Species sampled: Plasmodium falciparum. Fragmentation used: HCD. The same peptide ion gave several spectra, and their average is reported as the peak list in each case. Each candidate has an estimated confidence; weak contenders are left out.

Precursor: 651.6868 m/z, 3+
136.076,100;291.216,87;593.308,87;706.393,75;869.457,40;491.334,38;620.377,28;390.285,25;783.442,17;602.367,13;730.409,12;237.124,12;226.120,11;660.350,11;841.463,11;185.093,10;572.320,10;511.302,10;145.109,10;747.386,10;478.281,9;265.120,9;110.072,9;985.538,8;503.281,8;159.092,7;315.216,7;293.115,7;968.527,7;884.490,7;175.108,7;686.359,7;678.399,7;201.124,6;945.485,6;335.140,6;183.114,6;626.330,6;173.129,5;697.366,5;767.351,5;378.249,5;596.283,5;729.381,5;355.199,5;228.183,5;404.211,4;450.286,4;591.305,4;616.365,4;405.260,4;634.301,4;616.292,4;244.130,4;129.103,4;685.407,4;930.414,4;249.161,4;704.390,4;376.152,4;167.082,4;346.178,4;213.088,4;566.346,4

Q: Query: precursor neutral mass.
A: A neutral mass of 1952.039 Da follows from (m/z − 1.00728) × 3.

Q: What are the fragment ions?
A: 291.216 [y1] | 390.285 [y2] | 491.334 [y3] | 620.377 [y4] | 783.442 [y5] | 884.490 [y6] | 985.538 [y7] | 315.216 [b2] | 478.281 [b3] | 593.308 [b4] | 706.393 [b5] | 869.457 [b6] | 968.527 [b7] | 602.367 [y4-H2O] | 450.286 [a3] | 678.399 [a5] | 841.463 [a6] | 173.129 [int(VT-CO)] | 183.114 [int(VT-H2O)] | 201.124 [int(VT)] | 237.124 [int(TY-CO)] | 265.120 [int(TY)] | 293.115 [int(YE)] | 136.076 [immonium Y] | 145.109 [tag ion]

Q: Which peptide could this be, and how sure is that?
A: (itraq4)-GLYDLYVTTYETVK(itraq4) (confidence 99%)

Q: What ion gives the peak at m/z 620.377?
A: It is y4 at m/z 620.377: the last 4 residues (ETVK), charge 1+.

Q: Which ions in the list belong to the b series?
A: b2, b3, b4, b5, b6 and b7.

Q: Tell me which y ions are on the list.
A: y1, y2, y3, y4, y5, y6 and y7.